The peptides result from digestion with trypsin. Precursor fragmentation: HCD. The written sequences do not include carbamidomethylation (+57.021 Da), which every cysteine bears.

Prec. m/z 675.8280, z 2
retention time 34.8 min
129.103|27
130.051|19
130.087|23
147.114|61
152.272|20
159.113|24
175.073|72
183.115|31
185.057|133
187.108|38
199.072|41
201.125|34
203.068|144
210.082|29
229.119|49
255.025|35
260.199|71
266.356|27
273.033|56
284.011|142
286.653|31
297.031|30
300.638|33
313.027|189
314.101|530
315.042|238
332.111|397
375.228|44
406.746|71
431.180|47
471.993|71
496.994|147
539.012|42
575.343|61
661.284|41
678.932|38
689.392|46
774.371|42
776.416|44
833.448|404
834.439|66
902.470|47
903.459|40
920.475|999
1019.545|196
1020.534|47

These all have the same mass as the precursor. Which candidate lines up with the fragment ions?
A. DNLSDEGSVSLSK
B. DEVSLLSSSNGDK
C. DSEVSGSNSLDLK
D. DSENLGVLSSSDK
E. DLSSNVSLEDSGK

Select C (DSEVSGSNSLDLK). Matching the b and y ions to the spectrum gives 1 for A, 3 for B, 12 for C, 4 for D and 2 for E.

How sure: 99%
Peak annotations:
  129.103 y1-H2O
  130.087 y1-NH3
  147.114 y1
  159.113 VS-CO internal
  175.073 a2
  183.115 SL-H2O internal
  185.057 b2-H2O
  187.108 VS internal
  201.125 SL internal
  203.068 b2
  229.119 EV internal
  260.199 y2
  314.101 b3-H2O
  332.111 b3
  375.228 y3
  431.180 b4
  575.343 y5
  689.392 y6
  776.416 y7
  833.448 y8
  902.470 y9-H2O
  920.475 y9
  1019.545 y10